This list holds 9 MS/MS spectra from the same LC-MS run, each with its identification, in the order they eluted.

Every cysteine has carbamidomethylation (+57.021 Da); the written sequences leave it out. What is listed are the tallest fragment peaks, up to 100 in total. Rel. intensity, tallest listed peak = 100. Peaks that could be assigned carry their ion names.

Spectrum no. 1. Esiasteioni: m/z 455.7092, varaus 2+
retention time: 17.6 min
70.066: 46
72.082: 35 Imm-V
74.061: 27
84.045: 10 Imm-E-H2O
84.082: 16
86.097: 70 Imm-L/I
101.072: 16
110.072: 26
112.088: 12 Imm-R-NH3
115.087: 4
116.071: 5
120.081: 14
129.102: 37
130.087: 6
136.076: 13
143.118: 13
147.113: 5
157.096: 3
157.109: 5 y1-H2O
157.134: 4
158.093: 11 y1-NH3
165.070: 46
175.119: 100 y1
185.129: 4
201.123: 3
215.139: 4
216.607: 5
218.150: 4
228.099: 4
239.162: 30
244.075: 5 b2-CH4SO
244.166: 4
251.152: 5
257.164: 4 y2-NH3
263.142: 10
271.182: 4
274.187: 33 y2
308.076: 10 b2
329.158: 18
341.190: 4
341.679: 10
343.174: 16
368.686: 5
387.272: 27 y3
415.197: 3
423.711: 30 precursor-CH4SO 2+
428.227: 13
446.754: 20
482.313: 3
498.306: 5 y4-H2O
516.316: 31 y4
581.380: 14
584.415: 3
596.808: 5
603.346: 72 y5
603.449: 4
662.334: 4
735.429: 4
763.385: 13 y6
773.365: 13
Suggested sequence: M(+15.99)CSELVR
Confidence: 0.99
Mods: oxidation on M1
Mass error: -1.1 ppm
Backbone bonds with an ion: 6 of 6
Protein match: Methyltransferase (Methylase) putative signal peptide (FRAAL5975, Q0RD73)
Observed mass: 909.404 Da

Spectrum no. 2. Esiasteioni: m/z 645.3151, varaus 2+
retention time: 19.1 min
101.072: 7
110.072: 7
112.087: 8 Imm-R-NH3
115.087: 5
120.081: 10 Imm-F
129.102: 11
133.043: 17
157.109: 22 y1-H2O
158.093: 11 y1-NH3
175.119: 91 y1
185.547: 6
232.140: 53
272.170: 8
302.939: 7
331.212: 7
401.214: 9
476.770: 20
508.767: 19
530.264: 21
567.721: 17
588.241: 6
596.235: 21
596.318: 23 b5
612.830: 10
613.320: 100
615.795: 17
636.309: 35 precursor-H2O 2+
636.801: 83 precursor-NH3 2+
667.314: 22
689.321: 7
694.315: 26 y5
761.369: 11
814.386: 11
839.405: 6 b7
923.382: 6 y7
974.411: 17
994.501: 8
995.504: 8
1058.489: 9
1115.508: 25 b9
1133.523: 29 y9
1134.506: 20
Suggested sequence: RPINDENFER
Confidence: 0.99
Mods: none
Mass error: -0.3 ppm
Backbone bonds with an ion: 5 of 9
Protein match: Acyl-CoA synthase (FRAAL3555, Q0RJW2)
Observed mass: 1288.616 Da
Looks chimeric with: VGCCFHEERP (2+), giving y2 (272.170) | y3 (401.214) | y5 (667.314) | y6 (814.386) | y7 (974.411)

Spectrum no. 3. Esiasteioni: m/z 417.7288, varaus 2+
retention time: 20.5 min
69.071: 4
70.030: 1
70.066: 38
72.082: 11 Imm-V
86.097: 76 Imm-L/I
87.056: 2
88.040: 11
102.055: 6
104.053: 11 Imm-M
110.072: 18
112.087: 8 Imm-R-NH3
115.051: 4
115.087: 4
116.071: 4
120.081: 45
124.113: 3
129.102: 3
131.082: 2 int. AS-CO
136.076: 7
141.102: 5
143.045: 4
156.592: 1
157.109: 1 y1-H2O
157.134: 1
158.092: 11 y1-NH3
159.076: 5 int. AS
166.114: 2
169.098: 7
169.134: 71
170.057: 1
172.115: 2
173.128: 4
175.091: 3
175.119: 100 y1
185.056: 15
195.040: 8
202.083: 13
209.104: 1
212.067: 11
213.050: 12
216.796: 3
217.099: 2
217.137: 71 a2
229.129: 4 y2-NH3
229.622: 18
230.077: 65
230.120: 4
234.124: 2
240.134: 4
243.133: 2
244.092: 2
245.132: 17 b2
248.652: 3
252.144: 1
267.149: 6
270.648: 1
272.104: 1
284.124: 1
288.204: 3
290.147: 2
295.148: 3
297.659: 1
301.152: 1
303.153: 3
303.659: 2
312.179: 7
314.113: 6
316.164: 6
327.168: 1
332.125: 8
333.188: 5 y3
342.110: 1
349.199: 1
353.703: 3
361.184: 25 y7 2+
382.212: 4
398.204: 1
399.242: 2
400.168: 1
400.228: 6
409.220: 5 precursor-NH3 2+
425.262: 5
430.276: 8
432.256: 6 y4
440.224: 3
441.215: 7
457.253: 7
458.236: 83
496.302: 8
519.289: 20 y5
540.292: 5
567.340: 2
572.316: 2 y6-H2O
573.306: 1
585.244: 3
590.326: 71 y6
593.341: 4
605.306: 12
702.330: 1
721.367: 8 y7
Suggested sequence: IMASVSAR
Confidence: 0.99
Mods: none
Mass error: +0.1 ppm
Backbone bonds with an ion: 6 of 7
Protein match: SUF system FeS cluster assembly SufBD core domain-containing protein (FRAAL4562, Q0RH30)
Observed mass: 833.443 Da
Looks chimeric with: ANHFDPAAIHR (3+), giving y2 (312.179) | y3 (425.262) | y4 (496.302) | y5 (567.340) | b5 (585.244)

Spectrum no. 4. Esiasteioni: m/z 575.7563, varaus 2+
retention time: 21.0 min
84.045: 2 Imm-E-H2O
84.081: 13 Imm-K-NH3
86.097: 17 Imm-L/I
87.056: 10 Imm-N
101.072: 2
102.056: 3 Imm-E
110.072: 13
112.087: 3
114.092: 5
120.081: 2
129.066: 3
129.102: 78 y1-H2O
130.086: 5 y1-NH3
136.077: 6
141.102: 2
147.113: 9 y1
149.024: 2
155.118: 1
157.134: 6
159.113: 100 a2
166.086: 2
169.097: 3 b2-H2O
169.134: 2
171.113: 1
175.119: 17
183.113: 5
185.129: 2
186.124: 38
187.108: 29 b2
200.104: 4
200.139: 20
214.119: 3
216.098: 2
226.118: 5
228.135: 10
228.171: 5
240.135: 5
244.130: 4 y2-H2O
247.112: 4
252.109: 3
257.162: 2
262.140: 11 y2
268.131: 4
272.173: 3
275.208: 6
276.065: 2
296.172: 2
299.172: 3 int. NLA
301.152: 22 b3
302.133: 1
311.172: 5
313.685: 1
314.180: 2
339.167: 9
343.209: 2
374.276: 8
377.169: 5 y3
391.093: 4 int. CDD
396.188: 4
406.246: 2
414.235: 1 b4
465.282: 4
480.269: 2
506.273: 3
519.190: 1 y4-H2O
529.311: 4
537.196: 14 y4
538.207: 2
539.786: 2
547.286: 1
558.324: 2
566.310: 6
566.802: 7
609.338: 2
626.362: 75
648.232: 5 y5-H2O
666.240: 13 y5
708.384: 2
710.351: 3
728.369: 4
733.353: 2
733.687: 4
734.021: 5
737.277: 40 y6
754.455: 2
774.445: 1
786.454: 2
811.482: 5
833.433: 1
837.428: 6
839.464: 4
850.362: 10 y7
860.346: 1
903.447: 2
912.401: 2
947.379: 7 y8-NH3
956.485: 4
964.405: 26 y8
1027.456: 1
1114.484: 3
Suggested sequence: SVNLAECDDK
Confidence: 0.99
Mods: only the fixed ones
Mass error: +0.7 ppm
Backbone bonds with an ion: 8 of 9
Protein match: Leu/Ile/Val/Thr-binding protein putative signal peptide (FRAAL1482, Q0RQN5)
Observed mass: 1149.498 Da

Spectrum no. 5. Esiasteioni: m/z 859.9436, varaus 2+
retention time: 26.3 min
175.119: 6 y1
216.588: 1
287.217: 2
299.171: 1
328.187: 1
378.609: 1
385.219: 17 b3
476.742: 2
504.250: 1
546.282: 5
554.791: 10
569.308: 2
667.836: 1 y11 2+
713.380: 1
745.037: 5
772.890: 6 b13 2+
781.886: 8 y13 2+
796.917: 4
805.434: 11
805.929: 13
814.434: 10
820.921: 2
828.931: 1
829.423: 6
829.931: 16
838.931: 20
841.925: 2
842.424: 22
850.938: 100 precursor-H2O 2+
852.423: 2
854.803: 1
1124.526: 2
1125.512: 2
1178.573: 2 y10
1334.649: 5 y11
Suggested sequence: RLDRCEQMAIVTAR
Confidence: 0.90
Mods: only the fixed ones
Mass error: +0.6 ppm
Backbone bonds with an ion: 4 of 13
Protein match: 3-oxoacyl-[acyl-carrier-protein] synthase 1 (Beta-ketoacyl-ACP synthase 1) (KAS 1) (fabF, Q0RJL7)
Observed mass: 1717.873 Da

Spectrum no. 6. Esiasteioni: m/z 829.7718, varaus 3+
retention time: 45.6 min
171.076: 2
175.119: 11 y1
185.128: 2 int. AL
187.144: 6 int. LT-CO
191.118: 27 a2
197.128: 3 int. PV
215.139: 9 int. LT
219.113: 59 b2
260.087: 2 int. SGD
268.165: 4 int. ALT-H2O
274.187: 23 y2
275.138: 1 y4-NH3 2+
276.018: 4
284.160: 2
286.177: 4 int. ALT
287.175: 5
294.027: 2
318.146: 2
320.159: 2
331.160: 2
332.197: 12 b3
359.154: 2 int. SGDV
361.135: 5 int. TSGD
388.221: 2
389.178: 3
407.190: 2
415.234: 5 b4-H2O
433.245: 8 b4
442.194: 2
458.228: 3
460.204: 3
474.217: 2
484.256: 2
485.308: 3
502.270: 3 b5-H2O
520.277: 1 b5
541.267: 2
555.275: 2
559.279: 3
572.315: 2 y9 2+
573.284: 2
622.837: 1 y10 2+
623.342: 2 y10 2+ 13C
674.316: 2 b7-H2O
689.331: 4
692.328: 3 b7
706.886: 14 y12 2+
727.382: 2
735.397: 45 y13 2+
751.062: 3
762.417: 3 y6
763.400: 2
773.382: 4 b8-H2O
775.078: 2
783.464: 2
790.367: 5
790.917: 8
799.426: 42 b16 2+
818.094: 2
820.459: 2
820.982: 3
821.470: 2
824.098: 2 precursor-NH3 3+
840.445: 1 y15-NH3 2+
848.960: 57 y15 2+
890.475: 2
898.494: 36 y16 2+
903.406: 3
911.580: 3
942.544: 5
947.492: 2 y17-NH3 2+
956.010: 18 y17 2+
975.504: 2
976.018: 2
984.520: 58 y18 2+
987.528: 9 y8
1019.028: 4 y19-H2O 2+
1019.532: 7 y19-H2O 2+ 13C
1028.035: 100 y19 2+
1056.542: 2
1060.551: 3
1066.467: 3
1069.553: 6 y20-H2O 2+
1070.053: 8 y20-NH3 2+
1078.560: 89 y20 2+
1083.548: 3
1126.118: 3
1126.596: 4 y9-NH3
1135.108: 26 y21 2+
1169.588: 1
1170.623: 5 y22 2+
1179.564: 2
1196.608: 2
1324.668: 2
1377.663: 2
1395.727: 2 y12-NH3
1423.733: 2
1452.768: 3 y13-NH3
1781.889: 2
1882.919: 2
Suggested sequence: FALTSGDVVQGPATRPQPVYEVR
Confidence: 0.99
Mods: none
Mass error: +0.7 ppm
Backbone bonds with an ion: 17 of 22
Protein match: Rieske Fe-S membrane protein (FRAAL4041, Q0RII5)
Observed mass: 2486.294 Da

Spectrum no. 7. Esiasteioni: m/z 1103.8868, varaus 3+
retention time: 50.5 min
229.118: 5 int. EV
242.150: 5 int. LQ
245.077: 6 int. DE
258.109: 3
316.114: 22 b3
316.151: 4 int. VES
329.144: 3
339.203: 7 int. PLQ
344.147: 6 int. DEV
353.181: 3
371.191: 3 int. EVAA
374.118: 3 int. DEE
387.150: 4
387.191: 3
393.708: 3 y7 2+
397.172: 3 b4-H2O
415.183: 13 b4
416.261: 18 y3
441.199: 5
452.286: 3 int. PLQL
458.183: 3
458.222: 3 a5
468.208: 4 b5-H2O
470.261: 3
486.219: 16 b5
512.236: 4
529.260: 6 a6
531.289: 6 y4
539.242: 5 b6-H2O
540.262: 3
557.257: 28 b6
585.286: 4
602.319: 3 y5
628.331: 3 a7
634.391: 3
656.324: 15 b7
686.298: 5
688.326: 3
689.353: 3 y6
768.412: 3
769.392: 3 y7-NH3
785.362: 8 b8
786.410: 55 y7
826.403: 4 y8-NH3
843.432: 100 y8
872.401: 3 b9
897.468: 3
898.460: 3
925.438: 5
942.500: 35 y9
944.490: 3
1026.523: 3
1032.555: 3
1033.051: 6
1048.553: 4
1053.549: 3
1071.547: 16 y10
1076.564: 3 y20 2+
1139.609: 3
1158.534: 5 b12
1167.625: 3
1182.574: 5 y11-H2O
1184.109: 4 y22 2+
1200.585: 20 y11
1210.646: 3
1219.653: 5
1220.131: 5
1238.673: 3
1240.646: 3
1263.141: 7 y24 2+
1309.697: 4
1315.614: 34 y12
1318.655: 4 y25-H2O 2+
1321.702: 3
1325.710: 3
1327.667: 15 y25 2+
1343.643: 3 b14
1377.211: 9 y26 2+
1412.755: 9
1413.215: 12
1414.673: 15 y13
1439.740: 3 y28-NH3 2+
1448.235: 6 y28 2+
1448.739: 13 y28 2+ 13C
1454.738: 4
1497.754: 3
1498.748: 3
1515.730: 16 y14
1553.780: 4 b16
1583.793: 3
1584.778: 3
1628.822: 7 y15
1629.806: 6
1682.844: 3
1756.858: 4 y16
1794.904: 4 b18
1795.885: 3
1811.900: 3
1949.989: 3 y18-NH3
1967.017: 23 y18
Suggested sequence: ADEVAAVESANTGKPLQLTVDEEVGPSADQIR
Confidence: 0.99
Mods: none
Mass error: +0.4 ppm
Backbone bonds with an ion: 24 of 31
Protein match: Aldehyde dehydrogenase (FRAAL6022, Q0RD28)
Observed mass: 3308.639 Da

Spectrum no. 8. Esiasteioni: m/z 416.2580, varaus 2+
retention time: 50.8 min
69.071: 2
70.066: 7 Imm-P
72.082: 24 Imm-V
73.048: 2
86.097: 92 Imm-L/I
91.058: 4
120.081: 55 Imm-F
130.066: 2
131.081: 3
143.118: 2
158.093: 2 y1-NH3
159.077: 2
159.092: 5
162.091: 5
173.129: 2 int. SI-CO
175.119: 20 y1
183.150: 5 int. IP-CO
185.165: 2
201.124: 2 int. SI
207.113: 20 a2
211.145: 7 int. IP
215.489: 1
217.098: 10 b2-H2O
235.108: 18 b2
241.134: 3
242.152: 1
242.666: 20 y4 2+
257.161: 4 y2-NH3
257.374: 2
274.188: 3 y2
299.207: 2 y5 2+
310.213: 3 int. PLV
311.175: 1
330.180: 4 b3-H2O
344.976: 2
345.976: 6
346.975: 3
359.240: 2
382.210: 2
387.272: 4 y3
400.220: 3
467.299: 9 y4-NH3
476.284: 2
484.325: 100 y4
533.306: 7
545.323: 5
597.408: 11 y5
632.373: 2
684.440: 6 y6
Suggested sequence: FSIPLVR
Confidence: 0.99
Mods: none
Mass error: +0.0 ppm
Backbone bonds with an ion: 6 of 6
Protein match: ATP-dependent helicase (FRAAL6332, Q0RC72)
Observed mass: 830.501 Da
Looks chimeric with: SAVAAIVVGSITR (3+), giving b2 (159.077) | b5 (400.220) | y4 (476.284) | y5 (533.306) | y6 (632.373)

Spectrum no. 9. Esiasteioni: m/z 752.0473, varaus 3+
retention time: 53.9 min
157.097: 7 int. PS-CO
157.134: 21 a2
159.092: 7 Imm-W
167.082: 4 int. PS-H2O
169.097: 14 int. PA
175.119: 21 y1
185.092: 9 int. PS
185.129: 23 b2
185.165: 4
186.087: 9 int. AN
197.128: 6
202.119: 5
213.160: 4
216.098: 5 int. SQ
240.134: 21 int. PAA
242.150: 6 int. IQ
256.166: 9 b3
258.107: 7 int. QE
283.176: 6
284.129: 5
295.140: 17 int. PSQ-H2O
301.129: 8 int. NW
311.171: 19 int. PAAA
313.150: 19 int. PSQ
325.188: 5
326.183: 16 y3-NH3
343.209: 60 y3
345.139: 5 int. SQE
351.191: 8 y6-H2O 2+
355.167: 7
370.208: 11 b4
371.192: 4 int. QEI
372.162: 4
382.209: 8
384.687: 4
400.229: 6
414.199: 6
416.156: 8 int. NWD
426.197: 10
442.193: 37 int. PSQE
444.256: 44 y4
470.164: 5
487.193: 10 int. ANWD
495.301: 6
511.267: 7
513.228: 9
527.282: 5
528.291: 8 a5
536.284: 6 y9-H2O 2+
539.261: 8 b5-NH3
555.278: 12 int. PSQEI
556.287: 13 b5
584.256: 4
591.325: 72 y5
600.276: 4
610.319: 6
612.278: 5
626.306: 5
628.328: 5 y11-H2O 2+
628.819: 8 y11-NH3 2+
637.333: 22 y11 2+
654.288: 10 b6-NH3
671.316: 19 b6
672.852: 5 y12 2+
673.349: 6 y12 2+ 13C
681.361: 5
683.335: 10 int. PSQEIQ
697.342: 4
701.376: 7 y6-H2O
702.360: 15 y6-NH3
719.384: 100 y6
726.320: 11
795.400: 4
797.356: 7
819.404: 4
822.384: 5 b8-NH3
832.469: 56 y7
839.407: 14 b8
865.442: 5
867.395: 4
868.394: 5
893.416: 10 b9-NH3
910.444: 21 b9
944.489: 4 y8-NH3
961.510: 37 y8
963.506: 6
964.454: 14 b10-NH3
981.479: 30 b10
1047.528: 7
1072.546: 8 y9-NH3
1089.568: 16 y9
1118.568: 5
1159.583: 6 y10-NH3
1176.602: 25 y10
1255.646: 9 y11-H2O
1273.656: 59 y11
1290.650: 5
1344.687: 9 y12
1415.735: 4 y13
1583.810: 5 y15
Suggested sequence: ALANWDPAAAPSQEIQFTPAR
Confidence: 0.99
Mods: none
Mass error: +1.0 ppm
Backbone bonds with an ion: 17 of 20
Protein match: Aconitate hydratase A (acnA, Q0RP21)
Observed mass: 2253.120 Da

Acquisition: The sample analysed here came from Frankia alni ACN14a. Sample details: strain: ACN14a. Digest: trypsin. Spectrometer: Q Exactive.